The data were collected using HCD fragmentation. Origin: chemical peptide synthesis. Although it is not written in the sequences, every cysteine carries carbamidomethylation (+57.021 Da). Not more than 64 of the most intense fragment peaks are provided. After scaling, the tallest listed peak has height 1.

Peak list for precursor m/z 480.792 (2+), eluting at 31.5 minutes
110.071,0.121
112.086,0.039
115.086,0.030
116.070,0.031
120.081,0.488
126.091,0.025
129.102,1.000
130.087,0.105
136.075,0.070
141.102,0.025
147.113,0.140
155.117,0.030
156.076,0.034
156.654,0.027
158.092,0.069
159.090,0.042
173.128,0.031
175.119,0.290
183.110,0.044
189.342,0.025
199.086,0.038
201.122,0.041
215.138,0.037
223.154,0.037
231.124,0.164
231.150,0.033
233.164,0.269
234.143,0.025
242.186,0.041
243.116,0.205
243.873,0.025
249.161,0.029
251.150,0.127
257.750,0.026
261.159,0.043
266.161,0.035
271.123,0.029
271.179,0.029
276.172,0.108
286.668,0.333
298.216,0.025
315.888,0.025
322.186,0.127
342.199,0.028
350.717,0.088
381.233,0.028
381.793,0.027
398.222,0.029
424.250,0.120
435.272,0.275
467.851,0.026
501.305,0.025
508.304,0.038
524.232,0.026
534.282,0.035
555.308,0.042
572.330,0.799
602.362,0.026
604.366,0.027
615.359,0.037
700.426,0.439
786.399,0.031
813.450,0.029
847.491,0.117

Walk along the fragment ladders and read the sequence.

The 2+ precursor at m/z 480.792 corresponds to a neutral mass of 959.569 Da.

With water plus a proton (19.018) as the starting point, the y ladder from the C-terminus reads:
y1 175.119: +156.101 = R
y2 322.186: +147.067 = F
y3 435.272: +113.086 = L/I
y4 572.330: +137.058 = H
y5 700.426: +128.096 = K
y6 847.491: +147.065 = F
The gap from the last y ion to the whole peptide (MH+) is 113.09, which corresponds to L/I

We match the spectrum to LFKHLFR, calculated mass 959.571 Da. The mass differences alone cannot distinguish L from I.

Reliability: very strong, 99%
Ions assigned: 110.07 [H immonium], 112.09 [R-NH3 immonium], 120.08 [F immonium], 158.09 [y(1)-NH3], 175.12 [y(1)], 223.15 [internal HL-CO], 233.16 [a(2)], 251.15 [internal HL], 261.16 [b(2)], 266.16 [internal KH], 276.17 [internal FK], 286.67 [y(4)++], 322.19 [y(2)], 342.20 [y(5)-NH3++], 350.72 [y(5)++], 424.25 [y(6)++], 435.27 [y(3)], 508.30 [b(4)-H2O], 555.31 [y(4)-NH3], 572.33 [y(4)], 700.43 [y(5)], 847.49 [y(6)]